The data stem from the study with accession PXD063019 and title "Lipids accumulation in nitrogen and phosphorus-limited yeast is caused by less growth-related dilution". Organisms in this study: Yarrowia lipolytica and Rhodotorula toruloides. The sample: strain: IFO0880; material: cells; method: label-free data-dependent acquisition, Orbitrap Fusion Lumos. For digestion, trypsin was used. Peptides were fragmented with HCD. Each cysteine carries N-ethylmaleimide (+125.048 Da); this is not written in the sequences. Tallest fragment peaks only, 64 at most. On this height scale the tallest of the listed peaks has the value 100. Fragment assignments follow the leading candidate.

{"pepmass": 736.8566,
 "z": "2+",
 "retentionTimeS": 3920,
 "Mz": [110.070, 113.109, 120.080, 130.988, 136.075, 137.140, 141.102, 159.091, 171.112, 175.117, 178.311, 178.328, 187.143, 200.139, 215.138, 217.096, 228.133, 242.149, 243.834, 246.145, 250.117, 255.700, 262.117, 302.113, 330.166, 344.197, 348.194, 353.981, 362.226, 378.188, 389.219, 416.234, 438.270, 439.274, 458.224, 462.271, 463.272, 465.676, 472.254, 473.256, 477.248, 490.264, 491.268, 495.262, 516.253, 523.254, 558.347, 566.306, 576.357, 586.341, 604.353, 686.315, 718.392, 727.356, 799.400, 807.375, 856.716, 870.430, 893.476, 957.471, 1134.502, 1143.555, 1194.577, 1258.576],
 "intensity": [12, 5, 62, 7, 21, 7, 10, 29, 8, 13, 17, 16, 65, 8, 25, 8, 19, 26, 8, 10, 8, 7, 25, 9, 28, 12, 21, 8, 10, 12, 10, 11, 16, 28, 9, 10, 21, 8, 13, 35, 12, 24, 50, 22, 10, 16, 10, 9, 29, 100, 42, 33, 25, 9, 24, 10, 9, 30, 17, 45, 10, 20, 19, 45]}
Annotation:
mz,ion
187.143,a(2)
1258.576,y(11)
957.471,y(9)
686.315,y(6)
870.430,y(8)
159.091,imm. W
330.166,b(3)
215.138,b(2)
799.400,y(7)
348.194,int(AIY)
136.075,imm. Y
1143.555,y(10)
1194.577,y(11)-CH4SO
893.476,y(9)-CH4SO
523.254,y(5)
516.253,b(4)
200.139,y(2)-H2O
Peptide call: TLDWSAIYASM(+15.99)AK (confidence 99%)
Mods: oxidation on M11 | Molecular formula: C66H101N15O21S | Precursor error: -2.1 ppm | Bond coverage: 7 of 12 | Species: Rhodotorula toruloides | Precursor neutral mass: 1471.699 Da